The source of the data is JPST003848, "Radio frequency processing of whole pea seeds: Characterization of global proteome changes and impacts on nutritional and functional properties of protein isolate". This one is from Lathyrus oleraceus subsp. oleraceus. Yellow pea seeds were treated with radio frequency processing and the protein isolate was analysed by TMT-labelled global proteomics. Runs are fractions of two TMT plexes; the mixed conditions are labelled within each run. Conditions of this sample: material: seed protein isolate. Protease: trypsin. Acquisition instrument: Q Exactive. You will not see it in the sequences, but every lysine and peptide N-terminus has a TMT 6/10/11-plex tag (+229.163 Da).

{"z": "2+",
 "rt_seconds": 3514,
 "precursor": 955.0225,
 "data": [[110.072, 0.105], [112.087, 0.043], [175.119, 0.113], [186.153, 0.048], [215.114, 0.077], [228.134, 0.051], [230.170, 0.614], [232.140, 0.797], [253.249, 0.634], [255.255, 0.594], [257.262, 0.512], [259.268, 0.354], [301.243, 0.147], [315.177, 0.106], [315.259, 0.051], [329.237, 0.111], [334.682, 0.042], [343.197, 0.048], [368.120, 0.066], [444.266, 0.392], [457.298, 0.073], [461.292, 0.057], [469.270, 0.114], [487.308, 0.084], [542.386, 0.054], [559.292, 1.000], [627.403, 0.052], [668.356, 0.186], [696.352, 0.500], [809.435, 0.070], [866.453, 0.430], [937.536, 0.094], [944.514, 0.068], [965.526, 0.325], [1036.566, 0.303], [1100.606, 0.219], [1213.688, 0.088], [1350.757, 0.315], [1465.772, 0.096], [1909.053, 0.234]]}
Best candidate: VDDHIGVAIAGLTADGR (99%)
PTMs: only the fixed ones; Chemical formula: C79[13C]4H138N23[15N]O27; Share of listed intensity explained: 68%; Bonds covered: 10 of 16; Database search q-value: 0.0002; Source protein: Proteasome subunit alpha type-6 (KIW84_060180, A0A9D4W288); Protein positions: 96-112; Taxon: Pisum sativum; Neutral mass: 1908.030 Da
Annotated peaks:
  110.072 H immonium
  112.087 R-NH3 immonium
  175.119 y_1
  215.114 y_2-NH3
  228.134 internal-GVA
  230.170 intact tag
  232.140 y_2
  301.243 a_1
  329.237 b_1
  343.197 internal-AGLT
  368.120 internal-DDH
  444.266 b_2
  559.292 b_3
  668.356 a_4
  696.352 b_4
  809.435 b_5
  866.453 b_6
  937.536 a_7
  944.514 y_10
  965.526 b_7
  1036.566 b_8
  1100.606 y_12
  1213.688 y_13
  1350.757 y_14
  1465.772 y_15